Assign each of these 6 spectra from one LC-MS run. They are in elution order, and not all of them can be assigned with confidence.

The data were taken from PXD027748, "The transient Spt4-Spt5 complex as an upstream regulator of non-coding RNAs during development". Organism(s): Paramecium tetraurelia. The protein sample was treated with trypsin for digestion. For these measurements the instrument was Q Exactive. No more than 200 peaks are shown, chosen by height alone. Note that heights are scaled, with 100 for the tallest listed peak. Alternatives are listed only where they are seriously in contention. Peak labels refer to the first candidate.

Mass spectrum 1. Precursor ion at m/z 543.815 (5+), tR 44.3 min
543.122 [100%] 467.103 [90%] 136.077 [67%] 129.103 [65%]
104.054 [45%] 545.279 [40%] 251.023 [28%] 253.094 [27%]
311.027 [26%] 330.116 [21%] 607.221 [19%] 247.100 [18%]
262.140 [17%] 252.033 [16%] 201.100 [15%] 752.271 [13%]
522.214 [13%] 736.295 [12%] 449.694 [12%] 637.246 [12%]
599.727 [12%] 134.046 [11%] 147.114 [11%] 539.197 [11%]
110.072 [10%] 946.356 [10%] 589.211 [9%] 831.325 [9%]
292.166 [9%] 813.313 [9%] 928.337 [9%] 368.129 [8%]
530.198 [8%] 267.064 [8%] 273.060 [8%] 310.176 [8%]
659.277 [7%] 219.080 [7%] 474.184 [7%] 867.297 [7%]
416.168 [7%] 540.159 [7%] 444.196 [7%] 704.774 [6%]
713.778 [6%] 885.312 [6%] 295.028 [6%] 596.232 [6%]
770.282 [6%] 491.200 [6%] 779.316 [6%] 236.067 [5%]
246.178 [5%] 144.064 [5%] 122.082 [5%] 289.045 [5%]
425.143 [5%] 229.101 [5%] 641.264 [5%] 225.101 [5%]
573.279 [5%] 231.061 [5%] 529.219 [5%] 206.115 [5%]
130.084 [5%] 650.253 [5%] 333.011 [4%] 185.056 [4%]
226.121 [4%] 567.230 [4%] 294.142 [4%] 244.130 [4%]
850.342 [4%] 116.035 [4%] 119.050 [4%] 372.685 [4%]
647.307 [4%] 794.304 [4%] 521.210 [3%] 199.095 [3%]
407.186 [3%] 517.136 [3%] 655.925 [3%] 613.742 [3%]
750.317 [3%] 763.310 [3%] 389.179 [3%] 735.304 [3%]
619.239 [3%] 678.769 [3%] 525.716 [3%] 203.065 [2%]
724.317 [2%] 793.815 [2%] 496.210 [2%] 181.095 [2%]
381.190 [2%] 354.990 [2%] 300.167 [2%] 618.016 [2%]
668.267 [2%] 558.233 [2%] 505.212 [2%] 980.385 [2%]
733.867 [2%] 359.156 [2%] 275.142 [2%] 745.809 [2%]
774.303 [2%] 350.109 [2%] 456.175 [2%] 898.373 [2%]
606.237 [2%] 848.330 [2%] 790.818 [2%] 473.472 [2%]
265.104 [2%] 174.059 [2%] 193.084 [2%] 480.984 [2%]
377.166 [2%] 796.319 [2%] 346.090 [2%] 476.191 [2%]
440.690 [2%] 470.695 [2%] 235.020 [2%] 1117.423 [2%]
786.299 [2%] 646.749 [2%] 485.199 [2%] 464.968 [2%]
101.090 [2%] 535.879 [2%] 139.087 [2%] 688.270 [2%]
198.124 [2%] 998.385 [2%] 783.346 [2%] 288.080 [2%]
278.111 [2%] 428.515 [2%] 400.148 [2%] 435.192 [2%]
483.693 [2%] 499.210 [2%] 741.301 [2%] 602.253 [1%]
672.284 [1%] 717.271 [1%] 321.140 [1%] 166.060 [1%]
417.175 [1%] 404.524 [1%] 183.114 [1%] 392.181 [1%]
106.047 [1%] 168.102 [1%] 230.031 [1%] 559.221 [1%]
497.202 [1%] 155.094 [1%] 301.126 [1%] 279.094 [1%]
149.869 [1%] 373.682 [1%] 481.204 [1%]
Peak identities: no ion series assigned
Top hit: no peptide assigned

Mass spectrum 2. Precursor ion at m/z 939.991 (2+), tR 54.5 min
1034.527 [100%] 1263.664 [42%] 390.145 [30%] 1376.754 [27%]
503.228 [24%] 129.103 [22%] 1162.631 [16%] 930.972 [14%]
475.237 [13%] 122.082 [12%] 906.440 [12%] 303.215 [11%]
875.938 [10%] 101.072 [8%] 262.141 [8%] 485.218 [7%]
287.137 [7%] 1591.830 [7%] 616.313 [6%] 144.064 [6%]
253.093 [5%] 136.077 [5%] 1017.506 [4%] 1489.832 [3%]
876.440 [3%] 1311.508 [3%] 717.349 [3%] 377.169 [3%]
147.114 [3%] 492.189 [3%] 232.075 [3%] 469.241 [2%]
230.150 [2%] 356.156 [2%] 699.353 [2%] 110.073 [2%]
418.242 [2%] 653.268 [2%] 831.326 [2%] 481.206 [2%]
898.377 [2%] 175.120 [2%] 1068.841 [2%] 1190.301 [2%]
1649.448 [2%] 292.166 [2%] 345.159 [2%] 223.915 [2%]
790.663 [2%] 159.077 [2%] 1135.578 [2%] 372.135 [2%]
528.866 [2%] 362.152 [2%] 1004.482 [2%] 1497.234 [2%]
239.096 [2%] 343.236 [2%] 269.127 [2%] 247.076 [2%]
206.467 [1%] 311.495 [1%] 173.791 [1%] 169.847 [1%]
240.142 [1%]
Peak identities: {"1034.527": "y8", "1263.664": "y10", "390.145": "b4", "1376.754": "y11", "503.228": "b5", "129.103": "y1-H2O", "1162.631": "y9", "930.972": "precursor-H2O 2+", "475.237": "a5", "303.215": "y2", "101.072": "immonium Q", "485.218": "b5-H2O", "287.137": "b3", "616.313": "b6", "136.077": "immonium Y", "1017.506": "y8-NH3", "1489.832": "y12", "717.349": "b7", "147.114": "y1", "232.075": "internal QC", "230.150": "internal TK", "699.353": "b7-H2O", "418.242": "y3", "345.159": "internal QCI", "159.077": "b2", "372.135": "b4-H2O", "362.152": "a4", "343.236": "internal ITK", "269.127": "b3-H2O"}
Top hit: ASQCIITKPYLNEDRK
Assignment confidence: 99%
Modified residues: none; Theoretical neutral mass: 1877.9669 Da; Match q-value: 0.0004; Order not fixed by the main ion series: A1-S2, P9-E13

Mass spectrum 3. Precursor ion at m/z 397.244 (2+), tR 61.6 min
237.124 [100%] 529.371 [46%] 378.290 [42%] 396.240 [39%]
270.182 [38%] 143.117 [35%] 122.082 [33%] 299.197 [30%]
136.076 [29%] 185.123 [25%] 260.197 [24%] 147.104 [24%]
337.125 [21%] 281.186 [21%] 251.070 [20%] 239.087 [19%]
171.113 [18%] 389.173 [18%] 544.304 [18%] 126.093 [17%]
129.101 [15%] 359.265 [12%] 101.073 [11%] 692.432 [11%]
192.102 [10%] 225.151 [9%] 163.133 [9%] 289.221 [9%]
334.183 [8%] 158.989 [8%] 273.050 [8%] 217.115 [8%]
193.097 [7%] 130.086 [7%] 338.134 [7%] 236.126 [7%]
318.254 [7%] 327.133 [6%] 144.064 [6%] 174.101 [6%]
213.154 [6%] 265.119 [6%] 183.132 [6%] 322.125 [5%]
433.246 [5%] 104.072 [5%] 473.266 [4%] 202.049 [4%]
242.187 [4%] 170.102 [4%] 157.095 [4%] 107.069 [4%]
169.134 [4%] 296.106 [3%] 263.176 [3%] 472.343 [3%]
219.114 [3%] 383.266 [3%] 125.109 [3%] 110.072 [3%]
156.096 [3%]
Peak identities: {"237.124": "a2", "529.371": "y5", "270.182": "internal GIV", "136.076": "immonium Y", "260.197": "y2", "129.101": "y1-H2O", "359.265": "y3", "692.432": "y6", "130.086": "y1-NH3", "265.119": "b2", "433.246": "internal YGIV", "242.187": "y2-H2O", "472.343": "y4", "383.266": "internal GIVL"}
Top hit: TYGIVLK
Assignment confidence: 90%
Modified residues: none; Theoretical neutral mass: 792.4745 Da; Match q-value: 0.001; Order not fixed by the main ion series: L6-K7

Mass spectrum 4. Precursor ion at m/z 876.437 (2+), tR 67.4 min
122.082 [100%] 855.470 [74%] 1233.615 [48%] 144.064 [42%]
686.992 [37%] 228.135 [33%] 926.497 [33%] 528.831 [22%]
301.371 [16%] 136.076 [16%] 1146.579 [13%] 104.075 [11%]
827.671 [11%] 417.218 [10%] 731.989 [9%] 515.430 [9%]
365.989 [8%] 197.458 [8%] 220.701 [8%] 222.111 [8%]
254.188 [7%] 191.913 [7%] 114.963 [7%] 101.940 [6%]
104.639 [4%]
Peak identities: {"855.470": "y7", "1233.615": "y11", "228.135": "b2", "926.497": "y8", "136.076": "immonium Y", "1146.579": "y10", "417.218": "y3"}
Top hit: LNYQSGYAPVEIQNR
Assignment confidence: 90%
Modified residues: none; Theoretical neutral mass: 1750.8638 Da; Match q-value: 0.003; Order not fixed by the main ion series: L1-N2, Y3-Q4, G6-Y7, P9-I12, Q13-R15

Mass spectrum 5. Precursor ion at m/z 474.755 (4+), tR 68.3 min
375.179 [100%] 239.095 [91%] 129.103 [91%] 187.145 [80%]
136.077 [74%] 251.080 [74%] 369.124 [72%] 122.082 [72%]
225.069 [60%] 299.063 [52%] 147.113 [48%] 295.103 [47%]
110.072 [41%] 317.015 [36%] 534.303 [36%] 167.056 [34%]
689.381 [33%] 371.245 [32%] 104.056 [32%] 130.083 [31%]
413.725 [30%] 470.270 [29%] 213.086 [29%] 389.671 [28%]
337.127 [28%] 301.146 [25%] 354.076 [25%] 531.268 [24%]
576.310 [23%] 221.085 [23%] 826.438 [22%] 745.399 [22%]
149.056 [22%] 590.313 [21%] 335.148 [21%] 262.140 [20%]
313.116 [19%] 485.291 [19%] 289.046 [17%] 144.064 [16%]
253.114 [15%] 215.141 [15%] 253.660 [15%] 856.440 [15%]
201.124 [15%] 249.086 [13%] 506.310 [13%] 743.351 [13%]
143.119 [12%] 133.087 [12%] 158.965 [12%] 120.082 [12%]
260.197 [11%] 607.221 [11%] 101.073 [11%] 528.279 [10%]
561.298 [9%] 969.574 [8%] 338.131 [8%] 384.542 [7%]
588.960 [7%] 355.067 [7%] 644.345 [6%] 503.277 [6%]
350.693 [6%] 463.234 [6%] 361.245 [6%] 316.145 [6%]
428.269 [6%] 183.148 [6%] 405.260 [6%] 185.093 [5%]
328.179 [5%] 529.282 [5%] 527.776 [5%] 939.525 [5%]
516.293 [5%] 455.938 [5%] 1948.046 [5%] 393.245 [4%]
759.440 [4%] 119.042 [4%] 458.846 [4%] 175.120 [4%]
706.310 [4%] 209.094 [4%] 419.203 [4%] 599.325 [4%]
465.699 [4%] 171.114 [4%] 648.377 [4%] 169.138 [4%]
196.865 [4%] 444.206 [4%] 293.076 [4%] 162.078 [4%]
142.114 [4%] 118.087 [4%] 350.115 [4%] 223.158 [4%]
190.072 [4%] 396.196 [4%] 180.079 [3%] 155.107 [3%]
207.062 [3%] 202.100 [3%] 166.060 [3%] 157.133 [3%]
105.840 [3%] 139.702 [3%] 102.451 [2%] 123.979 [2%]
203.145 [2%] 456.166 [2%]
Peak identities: {"129.103": "y1-H2O", "187.145": "a2", "136.077": "immonium Y", "147.113": "y1", "110.072": "immonium H", "534.303": "b4", "689.381": "y6", "371.245": "b3", "413.725": "y7 2+", "470.270": "y8 2+", "531.268": "internal RYPN", "576.310": "y10 2+", "826.438": "y7", "745.399": "b6", "590.313": "y5", "215.141": "b2", "506.310": "a4", "260.197": "y2", "561.298": "y14 3+", "384.542": "y10 3+", "463.234": "internal PDIH", "361.245": "y3", "527.776": "y9 2+", "939.525": "y8", "516.293": "b4-H2O"}
Top hit: TIRYPNPDIHVNDTLK
Assignment confidence: 99%
Modified residues: none; Theoretical neutral mass: 1894.9901 Da; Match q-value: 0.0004; Order not fixed by the main ion series: T1-I2, P5-N6, N12-D13

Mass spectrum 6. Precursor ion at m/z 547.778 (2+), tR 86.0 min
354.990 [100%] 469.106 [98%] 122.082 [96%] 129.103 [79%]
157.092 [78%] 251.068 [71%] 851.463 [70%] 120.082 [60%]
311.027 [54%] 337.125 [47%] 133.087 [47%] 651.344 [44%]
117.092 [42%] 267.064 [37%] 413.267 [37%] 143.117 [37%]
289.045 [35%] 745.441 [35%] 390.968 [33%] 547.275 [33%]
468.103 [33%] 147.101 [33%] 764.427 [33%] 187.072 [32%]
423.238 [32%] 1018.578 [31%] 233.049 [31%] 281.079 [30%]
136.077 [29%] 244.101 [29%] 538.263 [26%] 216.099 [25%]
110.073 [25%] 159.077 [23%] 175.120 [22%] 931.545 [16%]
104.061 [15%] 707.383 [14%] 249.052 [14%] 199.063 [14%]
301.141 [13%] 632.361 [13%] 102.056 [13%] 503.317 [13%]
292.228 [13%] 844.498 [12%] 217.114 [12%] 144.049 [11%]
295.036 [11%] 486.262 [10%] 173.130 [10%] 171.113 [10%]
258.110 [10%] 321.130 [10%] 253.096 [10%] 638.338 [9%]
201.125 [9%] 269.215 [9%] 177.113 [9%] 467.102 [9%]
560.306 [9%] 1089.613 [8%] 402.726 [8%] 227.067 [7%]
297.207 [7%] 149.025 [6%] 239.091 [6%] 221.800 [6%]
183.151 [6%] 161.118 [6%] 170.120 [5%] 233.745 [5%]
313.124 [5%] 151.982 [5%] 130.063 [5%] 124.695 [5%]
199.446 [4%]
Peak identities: {"851.463": "y7", "120.082": "immonium F", "651.344": "y5", "764.427": "y6", "423.238": "y3", "538.263": "y4", "216.099": "a2", "175.120": "y1", "102.056": "immonium E", "227.067": "b2-NH3"}
Top hit: NESILDTFR
Assignment confidence: 95%
Modified residues: none; Theoretical neutral mass: 1093.5404 Da; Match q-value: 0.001; Order not fixed by the main ion series: N1-E2, T7-F8